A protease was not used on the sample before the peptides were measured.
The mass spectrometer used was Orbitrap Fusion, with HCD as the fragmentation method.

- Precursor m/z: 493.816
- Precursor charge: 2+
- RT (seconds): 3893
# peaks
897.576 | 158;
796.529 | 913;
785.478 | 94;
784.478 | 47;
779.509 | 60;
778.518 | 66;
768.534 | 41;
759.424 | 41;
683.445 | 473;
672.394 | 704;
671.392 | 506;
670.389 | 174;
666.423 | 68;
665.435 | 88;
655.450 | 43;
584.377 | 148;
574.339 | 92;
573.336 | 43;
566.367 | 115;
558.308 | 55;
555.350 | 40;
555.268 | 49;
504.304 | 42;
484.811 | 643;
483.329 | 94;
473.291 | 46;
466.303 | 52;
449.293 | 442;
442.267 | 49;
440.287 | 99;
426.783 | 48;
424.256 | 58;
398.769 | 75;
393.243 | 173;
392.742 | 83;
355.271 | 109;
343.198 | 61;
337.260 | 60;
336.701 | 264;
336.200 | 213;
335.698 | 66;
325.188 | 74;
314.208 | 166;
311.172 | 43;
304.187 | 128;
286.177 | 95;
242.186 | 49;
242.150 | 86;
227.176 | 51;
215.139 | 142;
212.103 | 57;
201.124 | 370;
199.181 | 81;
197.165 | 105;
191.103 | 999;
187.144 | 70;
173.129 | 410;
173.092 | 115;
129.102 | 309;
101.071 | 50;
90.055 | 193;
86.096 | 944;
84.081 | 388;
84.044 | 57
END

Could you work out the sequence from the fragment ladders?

Precursor: m/z 493.816; charge: 2+; neutral mass: 985.617 Da.

The y ladder begins at 19.018 (water plus a proton) and is read from the C-terminus:
y1 90.055: +71.037 = A
y2 191.103: +101.048 = T
y3 304.187: +113.084 = L/I
y5 504.304: +200.117 = a gap, perhaps L/I + S, or T + V
Last y ion to whole peptide (MH+): 482.32 = a gap (residues unknown)

Reading the b ions from the N-terminus, with a proton (1.007) as the start:
b2 242.186: +241.179 = a gap, perhaps K + L/I
b3 355.271: +113.085 = L/I
b4 483.329: +128.058 = Q
b5 584.377: +101.048 = T
b6 683.445: +99.068 = V
b7 796.529: +113.084 = L/I
b8 897.576: +101.047 = T
Subtracting water and the last b ion from MH+: 71.04 = A

These steps get as far as <gap 241.179>LQTVLTA, leaving the gaps open. L stands for leucine or isoleucine, which have the same mass.

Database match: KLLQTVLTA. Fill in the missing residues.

241.179: KL, 241.179 by calculation
The peptide's calculated mass is 985.617 Da.

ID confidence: 0.99
Fragment ions:
- y1, 90.055
- y2, 191.103
- y3, 304.187
- y5, 504.304
- b2, 242.186
- b3, 355.271
- b4, 483.329
- b5, 584.377
- b6, 683.445
- b7, 796.529
- b7(2+), 398.769
- b8, 897.576
- b8(2+), 449.293
- y2-H2O, 173.092
- y3-H2O, 286.177
- b3-H2O, 337.260
- b4-NH3, 466.303
- b5-H2O, 566.367
- b6-H2O, 665.435
- b6-NH3, 666.423
- b7-H2O, 778.518
- b7-NH3, 779.509
- b8-H2O(2+), 440.287
- a6, 655.450
- a7, 768.534
- p-H2O(2+), 484.811
- internal-TV-CO, 173.129
- internal-LT-CO, 187.144
- internal-LL-CO, 199.181
- internal-TV, 201.124
- internal-LT, 215.139
- internal-LL, 227.176
- internal-LQ, 242.150
- internal-TVL, 314.208
- internal-LQT-H2O, 325.188
- internal-LQT, 343.198
- internal-LQTV, 442.267
- imm(Q-NH3), 84.044
- imm(K-NH3), 84.081
- imm(L/I), 86.096
- imm(Q), 101.071